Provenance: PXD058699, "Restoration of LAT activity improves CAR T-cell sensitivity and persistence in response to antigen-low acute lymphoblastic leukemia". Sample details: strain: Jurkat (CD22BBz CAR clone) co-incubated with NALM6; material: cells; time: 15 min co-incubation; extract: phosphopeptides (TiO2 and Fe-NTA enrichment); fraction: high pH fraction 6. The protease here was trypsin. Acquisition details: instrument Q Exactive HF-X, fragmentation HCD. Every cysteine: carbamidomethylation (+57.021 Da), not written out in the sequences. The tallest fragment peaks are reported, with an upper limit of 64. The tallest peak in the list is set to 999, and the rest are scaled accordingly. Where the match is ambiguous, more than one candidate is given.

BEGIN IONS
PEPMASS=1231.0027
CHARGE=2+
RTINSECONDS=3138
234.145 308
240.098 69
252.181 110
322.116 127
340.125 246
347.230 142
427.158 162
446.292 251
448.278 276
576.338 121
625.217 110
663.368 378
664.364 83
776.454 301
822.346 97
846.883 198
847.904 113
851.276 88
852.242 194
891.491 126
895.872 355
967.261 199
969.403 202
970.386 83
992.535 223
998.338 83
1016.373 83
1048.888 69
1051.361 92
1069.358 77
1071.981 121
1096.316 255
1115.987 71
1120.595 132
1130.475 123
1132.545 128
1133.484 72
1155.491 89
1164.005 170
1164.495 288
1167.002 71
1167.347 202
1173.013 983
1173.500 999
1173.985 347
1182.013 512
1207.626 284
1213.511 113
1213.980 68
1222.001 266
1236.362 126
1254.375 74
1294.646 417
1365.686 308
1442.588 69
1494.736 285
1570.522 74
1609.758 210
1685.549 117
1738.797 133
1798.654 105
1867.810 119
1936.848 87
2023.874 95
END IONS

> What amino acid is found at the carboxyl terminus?
Lysine, written K.

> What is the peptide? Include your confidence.
1. DSHSS[+79.9663]EEDEASSQTDLSQTISK - probable
2. DSHS[+79.9663]SEEDEASSQTDLSQTISK - unlikely

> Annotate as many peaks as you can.
234.145,y2
322.116,b3-H2O
340.125,b3
347.230,y3
427.158,b4
448.278,y4
576.338,y5
625.217,b6-H3PO4
663.368,y6
776.454,y7
852.242,b7
891.491,y8
967.261,b8
992.535,y9
998.338,b9-H3PO4
1048.888,b19-H2O++
1069.358,b10-H3PO4
1096.316,b9
1120.595,y10
1164.495,y21-H2O++
1167.347,b10
1173.500,y21++
1182.013,prec-H3PO4++
1207.626,y11
1222.001,prec-H2O++
1236.362,b11-H2O
1254.375,b11
1294.646,y12
1365.686,y13
1494.736,y14
1570.522,b14
1609.758,y15
1685.549,b15
1738.797,y16
1798.654,b16
1936.848,y18-H3PO4
2023.874,y19-H3PO4

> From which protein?
Torsin-1A-interacting protein 1 (TOR1AIP1, Q5JTV8), residues 153 to 174.

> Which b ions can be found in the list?
b3, b4, b7, b8, b9, b10, b11, b14, b15 and b16.

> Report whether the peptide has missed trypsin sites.
No missed sites.